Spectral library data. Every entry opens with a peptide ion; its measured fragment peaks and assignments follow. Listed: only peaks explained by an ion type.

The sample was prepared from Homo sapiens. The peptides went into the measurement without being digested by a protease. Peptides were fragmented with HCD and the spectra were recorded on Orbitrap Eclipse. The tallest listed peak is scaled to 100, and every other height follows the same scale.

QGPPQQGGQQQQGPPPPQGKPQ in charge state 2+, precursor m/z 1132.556
186.085 13 b2
195.114 14 int(PP)
226.118 53 y2-H2O
244.128 88 y2
266.113 55 b3-NH3
283.141 39 b3
323.169 56 int(PPQ)
372.217 12 y3
380.191 49 b4
411.235 45 y4-H2O
429.245 26 y4
451.226 28 int(PPQQ)
491.230 35 b5-NH3
517.274 12 int(PPPPQ)
605.342 68 int(PPPQGK)
618.308 13 b6-H2O
619.282 24 b6-NH3
654.349 25 y6
693.338 18 b7
751.409 92 y7
848.462 100 y8
945.511 62 y9
989.463 16 b10-NH3
1002.537 41 y10
1040.029 28 y20++
1113.591 16 y11-NH3
1124.055 47 p-NH3++
1130.607 19 y11
1134.541 31 b11
1628.799 28 y16
ID confidence: very high, 99%

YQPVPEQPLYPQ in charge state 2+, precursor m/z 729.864
136.074 35 imm(Y)
147.075 18 y1
197.126 3 int(PV)
211.142 6 int(PL)
227.102 14 y2-NH3
244.128 100 y2
275.102 4 b2-NH3
292.129 20 b2
355.162 23 int(PEQ)
389.182 4 b3
407.197 9 y3
488.249 5 b4
565.298 6 int(PEQPL)
617.335 8 y5
842.396 5 b7
971.489 6 y8
1198.600 6 b10-NH3
1215.598 8 b10
ID confidence: very high, 99%

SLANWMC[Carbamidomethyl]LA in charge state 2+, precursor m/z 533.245
133.042 53 imm(C(cam))
159.090 16 imm(W)
173.127 100 a2
186.085 7 int(AN)
201.122 54 b2
203.137 45 y2
246.127 39 int(C[Carbamidomethyl]L-CO)
272.159 15 b3
274.122 25 int(C[Carbamidomethyl]L)
292.078 26 int(MC[Carbamidomethyl])
301.128 12 int(NW)
345.158 6 y3-H2O
363.170 27 y3
368.194 8 b4-H2O
372.168 18 int(ANW)
386.203 16 b4
405.159 13 int(MC[Carbamidomethyl]L)
478.154 12 int(WMC[Carbamidomethyl])
494.212 12 y4
544.284 11 a5
554.269 14 b5-H2O
555.255 26 b5-NH3
572.279 33 b5
686.294 29 b6-NH3
703.324 20 b6
846.322 34 b7-NH3
863.353 28 b7
ID confidence: very high, 99%